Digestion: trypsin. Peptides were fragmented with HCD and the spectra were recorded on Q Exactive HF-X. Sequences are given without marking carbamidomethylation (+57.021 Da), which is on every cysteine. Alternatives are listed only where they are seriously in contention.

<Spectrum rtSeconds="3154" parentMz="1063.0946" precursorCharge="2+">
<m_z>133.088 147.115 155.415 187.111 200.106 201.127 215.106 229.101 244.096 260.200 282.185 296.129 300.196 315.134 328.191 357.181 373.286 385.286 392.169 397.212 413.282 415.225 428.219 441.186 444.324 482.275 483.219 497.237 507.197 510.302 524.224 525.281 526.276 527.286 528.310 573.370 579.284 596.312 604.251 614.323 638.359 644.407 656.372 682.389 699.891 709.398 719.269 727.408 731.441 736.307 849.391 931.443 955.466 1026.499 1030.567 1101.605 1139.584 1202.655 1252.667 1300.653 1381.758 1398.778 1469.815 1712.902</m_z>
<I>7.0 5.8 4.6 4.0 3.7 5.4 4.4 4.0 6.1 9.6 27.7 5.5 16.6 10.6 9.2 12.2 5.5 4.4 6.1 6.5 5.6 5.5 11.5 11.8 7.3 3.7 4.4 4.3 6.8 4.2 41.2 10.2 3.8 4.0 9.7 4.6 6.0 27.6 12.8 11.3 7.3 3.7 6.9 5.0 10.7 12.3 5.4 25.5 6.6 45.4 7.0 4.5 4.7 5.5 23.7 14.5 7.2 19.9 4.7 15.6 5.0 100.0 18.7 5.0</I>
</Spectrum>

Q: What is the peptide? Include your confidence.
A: LSVLDQAPVTAGNQSAEAIIK
Est. probability: 99%

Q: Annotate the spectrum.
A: 1398.778 (y14), 282.185 (b3-H2O), 727.408 (b7), 1030.567 (y10), 1202.655 (y12), 1469.815 (y15), 300.196 (b3), 1101.605 (y11), 709.398 (b7-H2O), 357.181 (int LDQ), 428.219 (int LDQA), 699.891 (y14²⁺), 315.134 (int DQA), 528.310 (b5), 260.200 (y2), 328.191 (int VLD), 638.359 (b6-H2O), 444.324 (y4), 656.372 (b6), 731.441 (y7), 244.096 (int DQ), 147.115 (y1), 413.282 (b4), 373.286 (y3), 415.225 (int SVLD), 201.127 (b2), 1381.758 (y14-NH3), 1712.902 (y17), 573.370 (y5), 385.286 (a4), 510.302 (b5-H2O), 187.111 (int SV), 200.106 (int QA), 644.407 (y6)

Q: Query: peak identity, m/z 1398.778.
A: The identity of the m/z 1398.778 peak is y14: the last 14 residues (PVTAGNQSAEAIIK), charge 1+.

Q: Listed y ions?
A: y1, y2, y3, y4, y5, y6, y7, y10, y11, y12, y14, y15 and y17.

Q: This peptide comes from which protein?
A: LLM class flavin-dependent oxidoreductase (CKN69_04620, A0A2R8A434, Carnobacterium divergens), residues 3 to 23.